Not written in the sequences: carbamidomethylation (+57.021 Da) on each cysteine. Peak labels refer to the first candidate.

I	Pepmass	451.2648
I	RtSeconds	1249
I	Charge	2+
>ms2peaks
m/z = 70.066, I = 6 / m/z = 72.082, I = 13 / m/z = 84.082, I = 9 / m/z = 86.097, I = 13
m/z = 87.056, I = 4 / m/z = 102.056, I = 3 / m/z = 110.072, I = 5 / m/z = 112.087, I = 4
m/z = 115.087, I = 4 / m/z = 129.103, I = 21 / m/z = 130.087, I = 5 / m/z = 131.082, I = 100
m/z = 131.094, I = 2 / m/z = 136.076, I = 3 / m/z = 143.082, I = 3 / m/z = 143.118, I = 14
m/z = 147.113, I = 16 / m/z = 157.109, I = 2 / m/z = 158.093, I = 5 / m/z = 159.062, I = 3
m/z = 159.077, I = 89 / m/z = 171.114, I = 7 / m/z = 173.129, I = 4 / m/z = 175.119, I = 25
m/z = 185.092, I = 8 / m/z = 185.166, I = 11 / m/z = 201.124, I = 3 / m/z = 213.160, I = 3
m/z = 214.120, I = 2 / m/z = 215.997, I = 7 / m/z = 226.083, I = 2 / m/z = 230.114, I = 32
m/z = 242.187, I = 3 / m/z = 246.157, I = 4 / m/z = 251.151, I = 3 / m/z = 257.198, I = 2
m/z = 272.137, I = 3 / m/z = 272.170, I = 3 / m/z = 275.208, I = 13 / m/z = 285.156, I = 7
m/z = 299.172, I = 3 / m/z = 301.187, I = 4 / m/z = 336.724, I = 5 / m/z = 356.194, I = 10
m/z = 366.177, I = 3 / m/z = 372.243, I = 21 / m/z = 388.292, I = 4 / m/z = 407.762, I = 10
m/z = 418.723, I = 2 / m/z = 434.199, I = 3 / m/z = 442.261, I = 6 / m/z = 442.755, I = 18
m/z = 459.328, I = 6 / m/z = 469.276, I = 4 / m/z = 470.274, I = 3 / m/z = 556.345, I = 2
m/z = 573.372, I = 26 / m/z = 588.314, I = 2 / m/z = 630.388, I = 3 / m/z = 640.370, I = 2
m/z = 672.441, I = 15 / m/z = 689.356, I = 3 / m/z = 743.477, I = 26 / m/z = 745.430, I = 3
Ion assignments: y1 at 175.119 | y6 at 630.388 | y7 at 745.430 | b2 at 272.137 | b4 at 470.274 | b6 at 640.370 | y1-H2O at 157.109 | y1-NH3 at 158.093 | prec-H2O²⁺ at 442.261 | prec-NH3²⁺ at 442.755 | Imm-V at 72.082 | Imm-R-NH3 at 112.087
Peptide call: RDVVVASR
Reliability: 0.85
Alternatives: none of these, 0.15
Modifications: none | Chemical formula: C37H68N14O12 | Calculated monoisotopic mass: 900.5141 Da | Mass error: +1.0 ppm | Cleavages seen: 5 of 7 | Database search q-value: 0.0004 | Source protein: NADH:ubiquinone oxidoreductase complex I (Esi_0013_0187, D8LEE1) | Position in protein: 118-125
Apparently also in the isolation window: SAAVNALKK (2+), giving y1 at 147.113 | b2 at 159.077 | b3 at 230.114 | y2 at 275.208 | y3 at 388.292 | y4 at 459.328 | y5 at 573.372 | y6 at 672.441 | y7 at 743.477

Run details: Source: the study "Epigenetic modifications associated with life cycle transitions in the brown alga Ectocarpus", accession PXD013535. Sample species: Ectocarpus siliculosus. The proteins underwent trypsin digestion. Acquired on Q Exactive HF-X with HCD.